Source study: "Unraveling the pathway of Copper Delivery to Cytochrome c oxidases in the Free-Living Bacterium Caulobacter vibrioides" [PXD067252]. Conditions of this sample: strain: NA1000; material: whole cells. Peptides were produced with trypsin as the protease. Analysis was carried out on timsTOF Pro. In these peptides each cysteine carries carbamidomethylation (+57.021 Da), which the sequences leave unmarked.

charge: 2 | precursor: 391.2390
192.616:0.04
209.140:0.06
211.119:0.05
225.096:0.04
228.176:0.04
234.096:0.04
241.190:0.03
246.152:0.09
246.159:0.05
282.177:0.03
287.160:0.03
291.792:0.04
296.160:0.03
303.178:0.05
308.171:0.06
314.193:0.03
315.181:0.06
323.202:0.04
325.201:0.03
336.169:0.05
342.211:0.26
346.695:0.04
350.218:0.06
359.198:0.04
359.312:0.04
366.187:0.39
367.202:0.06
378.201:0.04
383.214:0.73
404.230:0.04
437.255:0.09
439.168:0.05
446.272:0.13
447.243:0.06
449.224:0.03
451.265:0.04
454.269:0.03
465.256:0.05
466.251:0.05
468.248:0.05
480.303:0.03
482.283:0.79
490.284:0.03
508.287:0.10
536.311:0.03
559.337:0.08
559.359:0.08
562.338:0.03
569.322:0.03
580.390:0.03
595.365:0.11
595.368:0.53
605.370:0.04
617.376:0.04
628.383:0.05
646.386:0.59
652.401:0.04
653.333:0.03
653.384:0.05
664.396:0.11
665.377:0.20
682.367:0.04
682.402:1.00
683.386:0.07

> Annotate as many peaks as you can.
246.16 y2, 383.21 y3, 482.28 y4, 595.37 y5, 682.40 y6, 536.31 b5, 366.19 y3-17, 465.26 y4-17, 664.40 y6-18, 665.38 y6-17, 282.18 b3-18, 308.17 VHA internal, 350.22 LVH internal

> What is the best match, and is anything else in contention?
VSLVHAR
Reliability: near certain